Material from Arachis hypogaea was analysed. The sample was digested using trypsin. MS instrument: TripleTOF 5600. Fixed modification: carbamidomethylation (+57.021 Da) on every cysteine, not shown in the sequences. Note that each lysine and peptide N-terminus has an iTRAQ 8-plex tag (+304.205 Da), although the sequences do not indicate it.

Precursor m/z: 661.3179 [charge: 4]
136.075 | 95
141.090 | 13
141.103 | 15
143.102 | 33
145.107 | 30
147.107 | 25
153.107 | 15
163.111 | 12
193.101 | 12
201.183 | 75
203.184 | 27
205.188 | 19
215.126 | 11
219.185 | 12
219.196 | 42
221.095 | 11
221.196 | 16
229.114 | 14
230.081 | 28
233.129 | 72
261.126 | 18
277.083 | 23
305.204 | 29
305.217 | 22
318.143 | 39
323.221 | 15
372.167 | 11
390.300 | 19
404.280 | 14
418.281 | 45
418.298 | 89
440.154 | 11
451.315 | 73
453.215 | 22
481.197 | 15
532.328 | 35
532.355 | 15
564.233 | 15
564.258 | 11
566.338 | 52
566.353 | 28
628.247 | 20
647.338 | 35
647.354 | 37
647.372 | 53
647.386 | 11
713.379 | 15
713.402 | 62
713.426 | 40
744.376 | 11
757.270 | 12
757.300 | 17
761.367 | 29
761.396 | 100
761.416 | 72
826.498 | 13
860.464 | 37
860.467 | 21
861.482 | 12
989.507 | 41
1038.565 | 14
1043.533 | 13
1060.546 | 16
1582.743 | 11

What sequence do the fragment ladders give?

Precursor: m/z 661.3179; charge: 4+; neutral mass: 2641.242 Da.

From a start of water plus a proton (19.018), the y ions read from the C-terminal end:
y1 451.315: +432.297 = K(+304.21)
y2 566.338: +115.023 = D
y3 713.402: +147.064 = F
y4 826.498: +113.096 = L/I
MH+ - last y ion: 1815.75 = an unresolved gap

In the b series, reading runs from the N-terminus and begins at a proton (1.007):
b1 418.298: +417.291 = L/I with the terminal +304.21
b2 532.328: +114.030 = N
b3 647.372: +115.044 = D
b4 761.416: +114.044 = N
b5 860.467: +99.051 = V
b6 989.507: +129.040 = E
b7 1060.546: +71.039 = A

Between the cleavages of b 1060.546 and y 826.498, by the precursor mass: 756.21 = an unresolved gap

So far the sequence reads LNDNVEA<756.21>LFDK, with masses in place of the unread parts. Read L as L or I.

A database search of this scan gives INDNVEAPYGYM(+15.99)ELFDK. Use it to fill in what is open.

756.21: PYGYM(+15.99)E, 756.279 by calculation
The whole peptide comes to 2641.320 Da, against 2641.242 measured.

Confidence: confident, 98%
Fragment assignments: 136.075 = imm(Y), 305.204 = cleaved tag, 318.143 = internal-PYG, 390.300 = a1+, 418.298 = b1+, 451.315 = y1+, 481.197 = internal-PYGY, 532.328 = b2+, 566.338 = y2+, 647.372 = b3+, 713.402 = y3+, 744.376 = b4-NH3+, 757.270 = internal-PYGYM(+15.99)E, 761.416 = b4+, 826.498 = y4+, 860.467 = b5+, 861.482 = b5+ M+1, 989.507 = b6+, 1038.565 = y6-CH4SO+, 1043.533 = b7-NH3+, 1060.546 = b7+, 1582.743 = y10+